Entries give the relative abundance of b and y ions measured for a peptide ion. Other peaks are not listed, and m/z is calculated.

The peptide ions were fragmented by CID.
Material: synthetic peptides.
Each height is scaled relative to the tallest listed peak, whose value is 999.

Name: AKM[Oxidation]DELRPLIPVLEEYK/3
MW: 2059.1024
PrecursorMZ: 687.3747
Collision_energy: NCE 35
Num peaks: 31
200.139 20 b2
310.176 140 y2
347.175 10 b3
430.718 50 b7++
439.219 170 y3
462.202 30 b4
535.787 60 b9++
568.261 70 y4
591.244 60 b5
592.329 300 b10++
600.847 10 y10++
640.855 30 b11++
678.898 50 y11++
681.345 40 y5
690.389 20 b12++
704.328 10 b6
735.440 320 y12++
746.931 40 b13++
780.414 40 y6
799.961 210 y13++
811.453 100 b14++
857.475 350 y14++
860.429 40 b7
875.974 270 b15++
877.467 470 y7
930.992 999 y15++
957.482 40 b8
990.551 20 y8
1070.566 20 b9
1183.650 120 b10
1200.688 50 y10

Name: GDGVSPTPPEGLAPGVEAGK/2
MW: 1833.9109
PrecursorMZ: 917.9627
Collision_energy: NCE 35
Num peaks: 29
275.171 10 y3
404.214 50 y4
416.178 20 b5
560.304 20 y6
611.327 420 y13++
614.278 180 b7
657.357 689 y7
661.851 20 y14++
710.378 360 y15++
711.331 20 b8
728.394 190 y8
753.894 440 y16++
831.938 70 y18++
841.478 30 y9
898.499 120 y10
937.426 50 b10
994.448 20 b11
1027.542 10 y11
1107.532 130 b12
1124.595 90 y12
1178.569 500 b13
1221.647 999 y13
1322.695 60 y14
1419.748 300 y15
1431.711 90 b16
1506.780 110 y16
1560.754 50 b17
1631.791 40 b18
1688.813 20 b19

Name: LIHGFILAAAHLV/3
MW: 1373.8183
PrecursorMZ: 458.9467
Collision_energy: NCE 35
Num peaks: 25
211.132 10 b4++
227.175 20 b2
231.170 20 y2
255.655 100 y5++
291.174 480 y6++
341.208 140 b6++
347.716 330 y7++
364.234 20 b3
368.229 30 y3
397.750 629 b7++
421.256 50 b4
433.268 799 b8++
439.266 480 y4
468.787 110 b9++
504.305 20 b10++
510.303 859 y5
568.324 40 b5
572.835 110 b11++
574.832 30 y11++
581.341 999 y6
629.377 190 b12++
681.408 519 b6
694.425 90 y7
794.492 220 b7
865.529 60 b8

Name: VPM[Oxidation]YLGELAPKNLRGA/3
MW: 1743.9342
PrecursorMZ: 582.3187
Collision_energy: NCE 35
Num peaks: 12
378.230 400 y7++
413.748 67 y8++
470.290 333 y9++
530.305 133 y5
563.322 266 y11++
620.311 466 b5
701.396 466 y13++
755.452 266 y7
774.914 999 y14++
806.375 133 b7
823.440 400 y15++
828.451 133 b15++